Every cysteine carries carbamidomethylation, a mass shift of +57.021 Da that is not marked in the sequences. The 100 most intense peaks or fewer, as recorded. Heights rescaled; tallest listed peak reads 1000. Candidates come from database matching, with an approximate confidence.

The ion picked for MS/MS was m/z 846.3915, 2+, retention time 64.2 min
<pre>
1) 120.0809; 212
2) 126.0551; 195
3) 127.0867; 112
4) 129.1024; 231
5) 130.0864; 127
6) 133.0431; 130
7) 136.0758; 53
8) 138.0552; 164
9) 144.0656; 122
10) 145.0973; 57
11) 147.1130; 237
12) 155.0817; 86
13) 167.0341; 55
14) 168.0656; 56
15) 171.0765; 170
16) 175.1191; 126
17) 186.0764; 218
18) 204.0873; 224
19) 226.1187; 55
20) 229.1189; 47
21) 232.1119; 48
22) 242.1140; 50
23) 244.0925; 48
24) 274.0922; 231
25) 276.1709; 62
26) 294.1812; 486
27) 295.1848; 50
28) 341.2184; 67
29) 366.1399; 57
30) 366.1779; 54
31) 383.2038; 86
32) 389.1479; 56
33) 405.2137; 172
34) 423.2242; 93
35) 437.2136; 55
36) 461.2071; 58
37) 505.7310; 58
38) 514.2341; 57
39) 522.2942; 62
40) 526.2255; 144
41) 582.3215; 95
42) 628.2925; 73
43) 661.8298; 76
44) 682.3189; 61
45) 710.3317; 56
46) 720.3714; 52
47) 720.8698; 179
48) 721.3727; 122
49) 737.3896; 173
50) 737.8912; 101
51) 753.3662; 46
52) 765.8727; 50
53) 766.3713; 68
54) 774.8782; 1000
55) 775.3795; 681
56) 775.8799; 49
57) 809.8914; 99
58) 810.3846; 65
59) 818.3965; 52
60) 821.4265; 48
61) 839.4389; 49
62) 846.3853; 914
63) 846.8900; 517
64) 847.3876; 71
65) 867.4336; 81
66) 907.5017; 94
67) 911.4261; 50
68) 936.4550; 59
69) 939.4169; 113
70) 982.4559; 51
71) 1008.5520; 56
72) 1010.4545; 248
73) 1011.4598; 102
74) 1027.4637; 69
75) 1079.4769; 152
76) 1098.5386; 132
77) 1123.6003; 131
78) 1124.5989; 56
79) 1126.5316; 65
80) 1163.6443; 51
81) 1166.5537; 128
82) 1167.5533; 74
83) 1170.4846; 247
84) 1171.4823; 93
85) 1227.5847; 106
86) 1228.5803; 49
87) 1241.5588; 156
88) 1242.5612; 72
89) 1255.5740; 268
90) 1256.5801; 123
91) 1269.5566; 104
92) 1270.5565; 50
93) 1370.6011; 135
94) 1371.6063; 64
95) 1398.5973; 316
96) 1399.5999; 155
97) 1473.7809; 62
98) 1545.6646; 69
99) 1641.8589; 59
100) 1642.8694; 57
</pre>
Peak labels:
  147.1130 y1+ +K
  294.1812 y2+ +F
  423.2242 y3+ +E
  522.2942 y4+ +V
  682.3189 y5+ +C
  753.3662 y6+ +A
  911.4261 y8+ +SA
  1166.5537 y11+ +PGT
  661.8298 y12++ +R
  774.8782 y14++ +PE
  526.2255 b4+
  939.4169 b9+
  1010.4545 b10+ +A
  505.7310 b10++
  1170.4846 b11+ +C
  1269.5566 b12+ +V
  1398.5973 b13+ +E
  1545.6646 b14+ +F
  129.1024 y1-H2O+
  130.0864 y1-NH3+
  276.1709 y2-H2O+
  405.2137 y3-H2O+
  765.8727 y14-H2O++
  766.3713 y14-NH3++
  461.2071 b9-H2O++
  982.4559 a10+
  1241.5588 a12+
  1370.6011 a13+
  846.3853 prec++
  127.0867 int PG-CO
  155.0817 int PG
  229.1189 int VE
  383.2038 int PER
  389.1479 int CVE
  120.0809 immonium F
  133.0431 immonium C(cam)
  295.1848 y2+ 13C
  775.3795 y14++ 13C
  775.8799 y14++ 13C2
  846.8900 prec++ 13C
  847.3876 prec++ 13C2
  1011.4598 b10+ 13C
  1167.5533 y11+ 13C
  1171.4823 b11+ 13C
  1242.5612 a12+ 13C
  1270.5565 b12+ 13C
  1371.6063 a13+ 13C
  1399.5999 b13+ 13C
What it could be:
#1 (fo)-DPERPGTSAACVEFK (highly likely)
Molecular formula: C71H110N20O26S
Calculated mass: 1690.7621 Da
Error: +3.8 ppm
Share of listed intensity explained: 62%
Cleavages seen: 10 of 14
Observed mass: 1690.768 Da

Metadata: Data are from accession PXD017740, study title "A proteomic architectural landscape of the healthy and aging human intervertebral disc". Species of origin: Homo sapiens. Sample details: material: intervertebral disc; extract: 4M guanidine hydrochloride extract, tryptic peptides; fraction: high pH reversed-phase fraction 2. Peptides were produced with trypsin as the protease. The mass spectrometer used was Orbitrap Fusion Lumos, with HCD as the fragmentation method.